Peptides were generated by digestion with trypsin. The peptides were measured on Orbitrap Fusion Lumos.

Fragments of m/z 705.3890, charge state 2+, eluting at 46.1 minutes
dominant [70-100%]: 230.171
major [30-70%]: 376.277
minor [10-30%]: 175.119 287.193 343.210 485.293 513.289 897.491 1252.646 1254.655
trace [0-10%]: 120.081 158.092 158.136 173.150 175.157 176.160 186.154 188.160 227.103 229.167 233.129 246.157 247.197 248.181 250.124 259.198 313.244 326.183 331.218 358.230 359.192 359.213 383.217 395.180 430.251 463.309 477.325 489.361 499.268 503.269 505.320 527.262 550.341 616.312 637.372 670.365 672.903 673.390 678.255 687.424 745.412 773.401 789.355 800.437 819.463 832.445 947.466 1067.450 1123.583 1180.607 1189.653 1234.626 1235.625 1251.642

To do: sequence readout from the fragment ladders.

The precursor sits at m/z 705.3890 with charge 2+, so the neutral mass is 1408.763 Da.

y ladder, read from the C-terminal end, beginning with water plus a proton (19.018):
y1 376.277: +357.259 = K(+229.16)
y2 463.309: +87.032 = S
y3 550.341: +87.032 = S
y4 637.372: +87.031 = S
y5 800.437: +163.065 = Y
y6 897.491: +97.054 = P
y8 1123.583: +226.092 = a gap, perhaps E + P
End of the y ladder to MH+: 286.19 = G with the terminal +229.16

Start at 1.007 (a proton) and follow the b series from the N-terminus:
b1 287.193: +286.186 = G with the terminal +229.16
b3 513.289: +226.096 = a gap, perhaps E + P
b5 773.401: +260.112 = a gap, perhaps L/I + M(+15.99), or P + Y
b7 947.466: +174.065 = tentatively S + S
From the end of the b ladder to the whole peptide (MH+, less water): 444.29 = a gap, perhaps K(+229.16) + S

From these steps alone: (tmt)-G[gap 226.096]PYSSSK(tmt).

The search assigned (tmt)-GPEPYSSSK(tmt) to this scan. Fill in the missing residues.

226.096 = PE (calculated 226.095)
Total: 1408.760 Da calculated, 1408.763 Da from the precursor.

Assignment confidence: almost certain
Annotation: whole tag at 230.17 | y1+ at 376.28 | y6+ at 897.49 | b3+ at 513.29 | a3+ at 485.29 | b1+ at 287.19 | y2+ at 463.31 | y4+ at 637.37 | y3+ at 550.34 | y5+ at 800.44 | a1+ at 259.20 | b7+ at 947.47 | b5+ at 773.40 | a5+ at 745.41 | y8+ at 1123.58